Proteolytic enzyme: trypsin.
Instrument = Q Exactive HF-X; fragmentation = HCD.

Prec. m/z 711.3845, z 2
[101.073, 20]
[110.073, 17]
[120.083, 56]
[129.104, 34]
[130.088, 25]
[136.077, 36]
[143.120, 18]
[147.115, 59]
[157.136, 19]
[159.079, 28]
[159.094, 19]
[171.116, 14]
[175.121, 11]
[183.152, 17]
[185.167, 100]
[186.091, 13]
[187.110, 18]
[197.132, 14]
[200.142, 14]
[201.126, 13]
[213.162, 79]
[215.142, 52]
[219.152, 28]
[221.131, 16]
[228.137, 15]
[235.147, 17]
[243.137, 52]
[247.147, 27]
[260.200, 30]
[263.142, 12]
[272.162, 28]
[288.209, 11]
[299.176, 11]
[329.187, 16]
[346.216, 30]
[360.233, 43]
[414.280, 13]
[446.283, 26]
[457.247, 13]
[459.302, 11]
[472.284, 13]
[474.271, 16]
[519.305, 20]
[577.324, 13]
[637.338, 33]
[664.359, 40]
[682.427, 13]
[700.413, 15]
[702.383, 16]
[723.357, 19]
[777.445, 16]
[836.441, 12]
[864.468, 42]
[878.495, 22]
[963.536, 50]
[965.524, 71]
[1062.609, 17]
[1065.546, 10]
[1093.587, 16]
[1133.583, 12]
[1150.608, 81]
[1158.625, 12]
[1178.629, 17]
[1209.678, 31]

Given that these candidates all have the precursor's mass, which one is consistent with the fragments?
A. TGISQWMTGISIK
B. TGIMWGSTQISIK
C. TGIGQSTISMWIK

TGIGQSTISMWIK, listed as C. Matched b and y fragment ions: 5 for A, 5 for B and 14 for C.

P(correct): 99%
Fragment ions: 101.073 [Q immonium] | 129.104 [y1-H2O] | 130.088 [y1-NH3] | 147.115 [y1] | 159.079 [b2] | 159.094 [W immonium] | 228.137 [internal GIG] | 260.200 [y2] | 272.162 [b3] | 299.176 [internal IGQ] | 329.187 [b4] | 446.283 [y3] | 457.247 [b5] | 577.324 [y4] | 664.359 [y5] | 702.383 [parent-H2O^2+] | 777.445 [y6] | 878.495 [y7] | 965.524 [y8] | 1093.587 [y9] | 1133.583 [y10-NH3] | 1150.608 [y10]
Further peaks fit a co-eluting peptide: IVFVVNIYQAQK [z=2] - 213.162 [b2] | 346.216 [y3] | 360.233 [b3] | 459.302 [b4] | 474.271 [y4] | 637.338 [y5] | 864.468 [y7] | 963.536 [y8] | 1062.609 [y9] | 1209.678 [y10]